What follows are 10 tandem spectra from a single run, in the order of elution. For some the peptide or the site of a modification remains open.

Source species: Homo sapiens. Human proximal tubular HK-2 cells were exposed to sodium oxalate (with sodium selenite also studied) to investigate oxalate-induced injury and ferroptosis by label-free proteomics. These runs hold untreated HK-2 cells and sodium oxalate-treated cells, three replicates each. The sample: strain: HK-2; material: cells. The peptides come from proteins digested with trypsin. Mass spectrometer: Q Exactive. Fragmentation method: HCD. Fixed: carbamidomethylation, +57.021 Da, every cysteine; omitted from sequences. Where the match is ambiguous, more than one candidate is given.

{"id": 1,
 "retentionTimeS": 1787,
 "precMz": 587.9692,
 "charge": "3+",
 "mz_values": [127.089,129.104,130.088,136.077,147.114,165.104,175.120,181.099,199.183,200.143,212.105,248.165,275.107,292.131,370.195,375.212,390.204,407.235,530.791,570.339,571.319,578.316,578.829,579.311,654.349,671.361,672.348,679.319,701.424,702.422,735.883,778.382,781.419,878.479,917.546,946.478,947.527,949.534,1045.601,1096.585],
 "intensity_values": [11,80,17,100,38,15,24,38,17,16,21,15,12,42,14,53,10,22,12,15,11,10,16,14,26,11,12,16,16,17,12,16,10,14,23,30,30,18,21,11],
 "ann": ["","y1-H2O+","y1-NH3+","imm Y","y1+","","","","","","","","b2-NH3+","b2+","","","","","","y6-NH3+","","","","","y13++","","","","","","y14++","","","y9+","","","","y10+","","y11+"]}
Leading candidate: YQYPNFAGPHAALANK [90%]
Specificity: one end was not made by the enzyme | Stretches of unproven order: Y1-Q2, P4-N5, G8-N15

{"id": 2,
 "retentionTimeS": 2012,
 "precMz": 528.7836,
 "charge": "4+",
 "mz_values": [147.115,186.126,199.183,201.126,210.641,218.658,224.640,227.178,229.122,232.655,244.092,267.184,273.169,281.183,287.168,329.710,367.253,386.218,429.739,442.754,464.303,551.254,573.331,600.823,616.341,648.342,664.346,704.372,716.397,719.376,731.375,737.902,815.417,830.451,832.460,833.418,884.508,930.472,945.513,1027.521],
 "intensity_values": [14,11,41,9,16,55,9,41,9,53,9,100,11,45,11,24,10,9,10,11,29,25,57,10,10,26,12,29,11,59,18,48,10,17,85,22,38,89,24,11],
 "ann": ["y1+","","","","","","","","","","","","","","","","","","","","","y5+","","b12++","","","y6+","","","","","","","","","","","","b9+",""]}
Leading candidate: PTHKPIAEAPSAFTLGSEMK [65%] or something unlisted [35%]

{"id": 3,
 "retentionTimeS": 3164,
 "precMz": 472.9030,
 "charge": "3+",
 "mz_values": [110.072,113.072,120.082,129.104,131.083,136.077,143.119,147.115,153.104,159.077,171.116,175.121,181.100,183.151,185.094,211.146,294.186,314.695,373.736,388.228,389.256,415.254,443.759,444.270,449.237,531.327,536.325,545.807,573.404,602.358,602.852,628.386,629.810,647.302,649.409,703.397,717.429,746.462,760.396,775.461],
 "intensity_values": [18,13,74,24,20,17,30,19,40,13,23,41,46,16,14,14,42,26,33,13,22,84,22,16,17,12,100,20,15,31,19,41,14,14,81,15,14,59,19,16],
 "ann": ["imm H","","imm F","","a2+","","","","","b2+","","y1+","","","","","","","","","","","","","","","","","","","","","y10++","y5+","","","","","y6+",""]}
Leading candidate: GTFDVHLDLEDR [60%] or something unlisted [40%]

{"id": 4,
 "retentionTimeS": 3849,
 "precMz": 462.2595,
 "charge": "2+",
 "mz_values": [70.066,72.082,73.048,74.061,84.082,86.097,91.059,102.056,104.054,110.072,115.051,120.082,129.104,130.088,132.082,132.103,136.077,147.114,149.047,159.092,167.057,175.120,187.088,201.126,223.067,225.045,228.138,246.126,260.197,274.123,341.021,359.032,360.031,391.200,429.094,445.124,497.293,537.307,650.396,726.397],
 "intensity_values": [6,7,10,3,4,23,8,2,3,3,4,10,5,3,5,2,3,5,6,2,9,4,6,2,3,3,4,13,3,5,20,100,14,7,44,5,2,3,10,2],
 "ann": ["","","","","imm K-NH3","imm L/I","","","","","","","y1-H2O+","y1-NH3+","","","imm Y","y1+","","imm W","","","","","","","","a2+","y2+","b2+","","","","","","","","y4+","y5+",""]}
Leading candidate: SWLNYLK [50%] or something unlisted [50%]

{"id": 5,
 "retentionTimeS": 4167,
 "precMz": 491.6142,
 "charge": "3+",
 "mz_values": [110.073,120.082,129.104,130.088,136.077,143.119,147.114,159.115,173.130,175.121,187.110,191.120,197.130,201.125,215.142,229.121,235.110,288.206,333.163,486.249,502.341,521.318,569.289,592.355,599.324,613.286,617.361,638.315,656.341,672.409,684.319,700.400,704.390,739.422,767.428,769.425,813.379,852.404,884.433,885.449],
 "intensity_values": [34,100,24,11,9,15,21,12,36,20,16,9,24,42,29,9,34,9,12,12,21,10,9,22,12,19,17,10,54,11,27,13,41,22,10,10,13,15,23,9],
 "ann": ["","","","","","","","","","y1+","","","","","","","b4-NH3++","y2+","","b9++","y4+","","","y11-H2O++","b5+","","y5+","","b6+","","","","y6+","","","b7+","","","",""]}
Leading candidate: DRDVLGISDTLIR [99%]
Specificity: one end was not made by the enzyme | Stretches of unproven order: D1-L5, T10-L11

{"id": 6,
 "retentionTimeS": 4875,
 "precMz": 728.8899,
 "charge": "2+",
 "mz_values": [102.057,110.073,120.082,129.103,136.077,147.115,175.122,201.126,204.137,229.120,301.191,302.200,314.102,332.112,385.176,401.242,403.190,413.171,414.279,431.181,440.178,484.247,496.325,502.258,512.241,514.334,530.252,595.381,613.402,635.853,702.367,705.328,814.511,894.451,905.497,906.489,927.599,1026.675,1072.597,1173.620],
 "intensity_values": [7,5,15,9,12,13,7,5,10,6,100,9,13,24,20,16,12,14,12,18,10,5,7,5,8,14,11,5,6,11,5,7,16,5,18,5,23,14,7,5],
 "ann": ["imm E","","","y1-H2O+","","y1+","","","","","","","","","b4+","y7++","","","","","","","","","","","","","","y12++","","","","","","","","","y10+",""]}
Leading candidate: DAPTGDVLLDEALK [75%] or something unlisted [25%]

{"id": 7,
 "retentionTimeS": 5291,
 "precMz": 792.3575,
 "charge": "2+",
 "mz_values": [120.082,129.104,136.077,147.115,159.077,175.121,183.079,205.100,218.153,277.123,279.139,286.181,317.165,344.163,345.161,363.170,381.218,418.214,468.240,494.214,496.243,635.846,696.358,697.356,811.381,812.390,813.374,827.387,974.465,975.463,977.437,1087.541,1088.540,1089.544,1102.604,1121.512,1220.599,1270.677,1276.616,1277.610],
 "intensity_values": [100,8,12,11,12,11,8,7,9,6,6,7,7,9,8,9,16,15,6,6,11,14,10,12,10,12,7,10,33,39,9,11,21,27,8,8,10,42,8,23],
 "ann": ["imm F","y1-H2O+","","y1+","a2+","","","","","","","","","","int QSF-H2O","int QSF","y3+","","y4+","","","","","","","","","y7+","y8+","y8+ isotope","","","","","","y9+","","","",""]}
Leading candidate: EGFEFFCAQSFSK [80%] or something unlisted [20%]

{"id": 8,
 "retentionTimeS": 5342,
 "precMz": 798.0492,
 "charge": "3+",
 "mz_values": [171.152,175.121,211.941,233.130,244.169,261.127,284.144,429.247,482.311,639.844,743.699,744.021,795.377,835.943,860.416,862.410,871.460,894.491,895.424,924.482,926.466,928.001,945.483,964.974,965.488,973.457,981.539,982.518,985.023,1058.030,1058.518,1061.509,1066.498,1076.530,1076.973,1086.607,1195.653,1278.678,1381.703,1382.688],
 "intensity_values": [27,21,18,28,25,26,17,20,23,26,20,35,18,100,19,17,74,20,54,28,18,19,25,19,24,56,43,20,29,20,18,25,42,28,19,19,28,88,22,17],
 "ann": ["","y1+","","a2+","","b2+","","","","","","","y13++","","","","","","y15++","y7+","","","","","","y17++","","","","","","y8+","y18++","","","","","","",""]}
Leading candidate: YPWGVAEVENGEHCDFTILR [90%]
Specificity: one end was not made by the enzyme | Stretches of unproven order: Y1-P2, G4-V5, A6-E7, V8-E12, C14-L19

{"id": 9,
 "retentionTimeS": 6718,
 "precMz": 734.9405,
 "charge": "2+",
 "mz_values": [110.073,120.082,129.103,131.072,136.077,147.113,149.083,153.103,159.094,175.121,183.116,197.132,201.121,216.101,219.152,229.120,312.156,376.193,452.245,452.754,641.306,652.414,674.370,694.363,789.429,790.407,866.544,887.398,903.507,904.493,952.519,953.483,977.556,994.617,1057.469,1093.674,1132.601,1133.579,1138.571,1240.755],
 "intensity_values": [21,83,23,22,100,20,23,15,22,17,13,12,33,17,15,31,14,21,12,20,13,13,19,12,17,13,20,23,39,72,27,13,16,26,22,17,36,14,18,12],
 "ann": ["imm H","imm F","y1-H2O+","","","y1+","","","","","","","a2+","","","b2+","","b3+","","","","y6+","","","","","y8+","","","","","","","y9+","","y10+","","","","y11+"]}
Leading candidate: EVFVQTLLHLAAK [99%]
Specificity: one end was not made by the enzyme | Stretches of unproven order: E1-V2, T6-L7, L8-A12

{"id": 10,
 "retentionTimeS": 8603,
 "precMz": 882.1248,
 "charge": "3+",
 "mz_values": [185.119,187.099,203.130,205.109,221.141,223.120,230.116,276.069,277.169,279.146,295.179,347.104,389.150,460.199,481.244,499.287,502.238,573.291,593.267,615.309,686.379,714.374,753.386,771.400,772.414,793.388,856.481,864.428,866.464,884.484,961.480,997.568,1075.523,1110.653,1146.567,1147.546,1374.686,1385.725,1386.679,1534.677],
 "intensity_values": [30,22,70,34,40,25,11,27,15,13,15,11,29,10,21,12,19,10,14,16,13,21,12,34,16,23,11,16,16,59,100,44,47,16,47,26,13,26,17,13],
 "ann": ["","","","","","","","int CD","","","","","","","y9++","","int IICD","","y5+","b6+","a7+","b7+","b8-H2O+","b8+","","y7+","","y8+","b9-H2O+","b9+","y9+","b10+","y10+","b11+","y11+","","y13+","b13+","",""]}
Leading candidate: PTLSSEVGIIICDIANPASLDEMAK [99%]
Stretches of unproven order: P1-E6, S19-L20, D21-K25